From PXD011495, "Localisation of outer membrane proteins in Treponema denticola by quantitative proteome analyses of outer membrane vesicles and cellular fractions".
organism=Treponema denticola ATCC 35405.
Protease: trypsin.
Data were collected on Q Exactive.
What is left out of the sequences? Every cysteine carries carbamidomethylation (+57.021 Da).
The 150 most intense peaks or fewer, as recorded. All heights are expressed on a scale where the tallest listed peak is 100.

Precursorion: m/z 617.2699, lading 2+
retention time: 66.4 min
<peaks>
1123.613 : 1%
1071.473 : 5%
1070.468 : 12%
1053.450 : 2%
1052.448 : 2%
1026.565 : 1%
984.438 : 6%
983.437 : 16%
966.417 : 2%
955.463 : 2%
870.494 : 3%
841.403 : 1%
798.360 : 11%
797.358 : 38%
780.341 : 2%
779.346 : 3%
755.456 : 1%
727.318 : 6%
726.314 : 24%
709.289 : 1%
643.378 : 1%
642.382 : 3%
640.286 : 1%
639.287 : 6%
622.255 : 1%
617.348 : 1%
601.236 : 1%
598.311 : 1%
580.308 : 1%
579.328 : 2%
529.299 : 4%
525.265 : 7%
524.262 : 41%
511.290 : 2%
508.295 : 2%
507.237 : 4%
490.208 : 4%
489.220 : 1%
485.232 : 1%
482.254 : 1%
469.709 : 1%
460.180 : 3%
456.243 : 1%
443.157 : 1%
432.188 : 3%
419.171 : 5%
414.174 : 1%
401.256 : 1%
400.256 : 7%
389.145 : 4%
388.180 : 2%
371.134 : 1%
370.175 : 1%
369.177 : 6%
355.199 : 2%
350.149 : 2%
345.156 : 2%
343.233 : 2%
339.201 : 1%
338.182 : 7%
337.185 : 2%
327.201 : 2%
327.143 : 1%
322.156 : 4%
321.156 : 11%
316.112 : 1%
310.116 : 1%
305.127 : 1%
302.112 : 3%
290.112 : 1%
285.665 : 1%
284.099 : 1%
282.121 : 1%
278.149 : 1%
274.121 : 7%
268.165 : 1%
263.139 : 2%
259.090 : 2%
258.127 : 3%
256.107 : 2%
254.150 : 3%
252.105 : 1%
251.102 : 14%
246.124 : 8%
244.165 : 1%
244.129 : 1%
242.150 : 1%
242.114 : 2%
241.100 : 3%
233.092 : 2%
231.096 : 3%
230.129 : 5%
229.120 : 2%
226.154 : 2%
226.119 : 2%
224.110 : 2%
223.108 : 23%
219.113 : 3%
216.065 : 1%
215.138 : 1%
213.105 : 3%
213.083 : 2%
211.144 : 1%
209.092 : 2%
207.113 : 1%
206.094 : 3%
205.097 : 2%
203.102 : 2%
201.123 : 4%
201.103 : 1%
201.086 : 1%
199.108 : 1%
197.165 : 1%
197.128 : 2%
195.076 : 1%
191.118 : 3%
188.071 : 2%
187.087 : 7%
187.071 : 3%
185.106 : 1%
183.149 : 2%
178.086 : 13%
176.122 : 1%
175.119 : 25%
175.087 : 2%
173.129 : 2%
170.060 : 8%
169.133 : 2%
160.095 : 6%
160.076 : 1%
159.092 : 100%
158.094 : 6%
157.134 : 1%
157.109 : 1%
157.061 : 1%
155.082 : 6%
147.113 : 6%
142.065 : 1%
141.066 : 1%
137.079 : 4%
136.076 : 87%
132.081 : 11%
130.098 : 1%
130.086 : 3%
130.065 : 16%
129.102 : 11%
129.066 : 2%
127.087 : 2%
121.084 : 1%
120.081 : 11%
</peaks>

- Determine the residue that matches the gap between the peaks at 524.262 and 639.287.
  Taking the difference yields 115.025, in agreement with aspartate (D), residue mass 115.027.

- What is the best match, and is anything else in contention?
  YSWASDWYR
Match probability: 99%
Could also be: none

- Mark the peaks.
  175.119	y1
338.182	y2
524.262	y3
639.287	y4
726.314	y5
797.358	y6
983.437	y7
1070.468	y8
251.102	b2
157.109	y1-H2O
158.094	y1-NH3
321.156	y2-NH3
507.237	y3-NH3
709.289	y5-NH3
779.346	y6-H2O
966.417	y7-NH3
233.092	b2-H2O
419.171	b3-H2O
490.208	b4-H2O
223.108	a2
302.112	DW internal
322.156	WY-CO internal
327.143	SWA-H2O internal
345.156	SWA internal
350.149	WY internal
371.134	SDW-H2O internal
389.145	SDW internal
432.188	SWAS internal
460.180	WASD internal
136.076	imm. Y
159.092	imm. W
137.079	imm. Y iso1
160.095	imm. W iso1
176.122	y1 iso1
224.110	a2 iso1
252.105	b2 iso1
525.265	y3 iso1
640.286	y4 iso1
727.318	y5 iso1
798.360	y6 iso1
984.438	y7 iso1
1071.473	y8 iso1

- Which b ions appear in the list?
  b2.

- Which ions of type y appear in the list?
  y1, y2, y3, y4, y5, y6, y7 and y8.

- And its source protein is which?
  Ribonucleoside-diphosphate reductase subunit beta (nrdB, Q73QV8), residues 43 to 51.

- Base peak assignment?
  The peak at m/z 159.092 comes from imm. W, that is, the immonium ion of tryptophan.